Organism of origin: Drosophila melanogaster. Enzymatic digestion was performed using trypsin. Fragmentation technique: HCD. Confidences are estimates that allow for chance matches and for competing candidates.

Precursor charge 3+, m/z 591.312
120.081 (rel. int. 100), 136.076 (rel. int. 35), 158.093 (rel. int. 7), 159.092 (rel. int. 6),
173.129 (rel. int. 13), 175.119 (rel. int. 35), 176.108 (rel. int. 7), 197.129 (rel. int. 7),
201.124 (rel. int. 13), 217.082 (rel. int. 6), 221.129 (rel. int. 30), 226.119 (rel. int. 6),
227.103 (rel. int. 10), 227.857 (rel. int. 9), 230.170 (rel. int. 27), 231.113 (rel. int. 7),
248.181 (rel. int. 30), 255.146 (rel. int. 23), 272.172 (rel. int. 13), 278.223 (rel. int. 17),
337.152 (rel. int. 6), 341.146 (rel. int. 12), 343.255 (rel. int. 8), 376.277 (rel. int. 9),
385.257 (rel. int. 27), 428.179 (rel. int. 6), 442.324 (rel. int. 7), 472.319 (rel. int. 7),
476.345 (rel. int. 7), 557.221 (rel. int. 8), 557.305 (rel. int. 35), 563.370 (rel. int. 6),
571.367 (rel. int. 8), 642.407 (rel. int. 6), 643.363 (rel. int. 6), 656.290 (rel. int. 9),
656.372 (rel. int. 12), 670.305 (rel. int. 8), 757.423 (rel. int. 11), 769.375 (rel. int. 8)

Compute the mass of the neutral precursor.
1770.914 Da, from (m/z − 1.00728) × 3.

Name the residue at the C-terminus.
That is arginine (R).

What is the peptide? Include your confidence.
VPENSELVFTVGDIPR
Confidence: 0.99
Could also be: nothing close

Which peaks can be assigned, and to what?
120.081 [immonium F]; 158.093 [y1-NH3]; 173.129 [int(TV-CO)]; 175.119 [y1]; 197.129 [b2]; 201.124 [int(TV)]; 217.082 [int(SE)]; 227.103 [int(PE)]; 255.146 [y2-NH3]; 272.172 [y2]; 341.146 [int(PEN)]; 385.257 [y3]; 428.179 [int(PENS)]; 557.221 [int(PENSE)]; 557.305 [y5]; 656.290 [b6]; 656.372 [y6]; 670.305 [int(PENSEL)]; 757.423 [y7]; 769.375 [b7]

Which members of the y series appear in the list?
y1, y2, y3, y5, y6 and y7.